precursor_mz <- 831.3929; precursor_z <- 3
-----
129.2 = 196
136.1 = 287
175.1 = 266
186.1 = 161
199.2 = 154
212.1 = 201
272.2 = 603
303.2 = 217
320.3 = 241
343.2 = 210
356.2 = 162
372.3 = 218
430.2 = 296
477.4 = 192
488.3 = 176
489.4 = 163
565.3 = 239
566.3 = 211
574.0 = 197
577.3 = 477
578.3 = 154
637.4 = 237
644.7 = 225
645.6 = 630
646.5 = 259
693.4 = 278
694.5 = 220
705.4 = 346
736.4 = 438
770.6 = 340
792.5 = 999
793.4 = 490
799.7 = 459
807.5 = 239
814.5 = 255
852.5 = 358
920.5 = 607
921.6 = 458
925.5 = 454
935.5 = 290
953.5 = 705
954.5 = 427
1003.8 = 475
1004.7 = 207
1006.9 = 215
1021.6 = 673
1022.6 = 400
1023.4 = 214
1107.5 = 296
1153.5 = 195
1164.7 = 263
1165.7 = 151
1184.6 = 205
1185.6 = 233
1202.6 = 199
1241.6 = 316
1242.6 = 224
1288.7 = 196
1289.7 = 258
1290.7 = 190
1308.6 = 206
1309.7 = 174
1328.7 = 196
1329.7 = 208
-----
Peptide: YRPSFSNTPNSGYTQSQFSAPR [99%]
Calculated mass: 2491.1516 Da | Precursor mass error: +2.1 ppm | Protein's organism: Homo sapiens | Precursor neutral mass: 2491.157 Da
Ion assignments: y7 (792.5), b8 (953.5), y9 (1021.6), y8 (920.5), y2 (272.2), y7+i (793.4), y5 (577.3), b13(2+) (736.4), b8+i (954.5), y9+i (1022.6), b7 (852.5), y6 (705.4), y14(2+) (770.6), y11 (1241.6), y4 (430.2), b8-H2O (935.5), imm Y (136.1), y1 (175.1), b10 (1164.7), b2 (320.3), y11+i (1242.6), b2-NH3 (303.2), y3 (343.2), b12 (1308.6), y10 (1184.6), y12 (1328.7), b8(2+) (477.4), b12+i (1309.7), y5+i (578.3), b10+i (1165.7)

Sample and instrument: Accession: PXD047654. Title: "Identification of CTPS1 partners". Taxon: Homo sapiens. Sample conditions: strain: HEK293T; material: cells; extract: GFP-Trap immunoprecipitate, on-bead tryptic digest. Peptides were produced with trypsin as the protease. Acquired on Orbitrap Fusion with HCD. Fragment masses are of low resolution, good to about 0.5 m/z.